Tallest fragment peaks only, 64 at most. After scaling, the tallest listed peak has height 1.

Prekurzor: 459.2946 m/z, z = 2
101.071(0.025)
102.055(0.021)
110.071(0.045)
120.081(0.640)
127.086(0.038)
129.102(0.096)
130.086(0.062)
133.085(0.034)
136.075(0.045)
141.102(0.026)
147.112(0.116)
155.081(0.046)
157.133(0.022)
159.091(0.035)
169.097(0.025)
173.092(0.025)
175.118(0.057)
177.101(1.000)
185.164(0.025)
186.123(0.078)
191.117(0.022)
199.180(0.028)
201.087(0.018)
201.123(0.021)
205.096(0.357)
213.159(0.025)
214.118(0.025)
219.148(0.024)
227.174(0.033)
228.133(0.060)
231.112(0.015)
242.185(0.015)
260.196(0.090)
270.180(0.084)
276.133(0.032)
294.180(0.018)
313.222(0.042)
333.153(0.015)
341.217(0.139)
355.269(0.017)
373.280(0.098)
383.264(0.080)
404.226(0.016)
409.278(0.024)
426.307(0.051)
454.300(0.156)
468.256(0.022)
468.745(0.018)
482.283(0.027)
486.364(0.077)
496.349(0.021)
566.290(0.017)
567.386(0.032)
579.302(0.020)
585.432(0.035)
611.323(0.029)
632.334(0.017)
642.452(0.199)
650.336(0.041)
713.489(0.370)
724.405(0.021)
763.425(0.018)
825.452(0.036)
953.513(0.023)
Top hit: GFAGVILIK
Confidence: 99%
Not ruled out: none
Modifications: none; Calculated monoisotopic mass: 916.5746 Da; Backbone bonds with an ion: 7 of 8; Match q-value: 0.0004; Protein match: F-actin-capping protein subunit beta (CAPZB, P47756); Taxon: Homo sapiens; Neutral mass: 916.575 Da
Labelled peaks: 147.112 is y1; 260.196 is y2; 373.280 is y3; 486.364 is y4; 585.432 is y5; 642.452 is y6; 713.489 is y7; 205.096 is b2; 276.133 is b3; 333.153 is b4; 129.102 is y1-H2O; 130.086 is y1-NH3; 242.185 is y2-H2O; 355.269 is y3-H2O; 177.101 is a2; 185.164 is int. VI-CO; 199.180 is int. IL-CO; 213.159 is int. VI; 227.174 is int. IL; 228.133 is int. AGV; 270.180 is int. GVI; 341.217 is int. AGVI; 383.264 is int. GVIL; 120.081 is imm. F

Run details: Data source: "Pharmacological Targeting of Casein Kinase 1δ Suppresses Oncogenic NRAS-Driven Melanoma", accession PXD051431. Species: Homo sapiens. Sample conditions: material: cells; treatment: bait: FLAG-S-USP46; extract: tandem affinity purification (anti-FLAG then S-protein). Protease used: trypsin. Note that the data were acquired on Q Exactive with HCD fragmentation.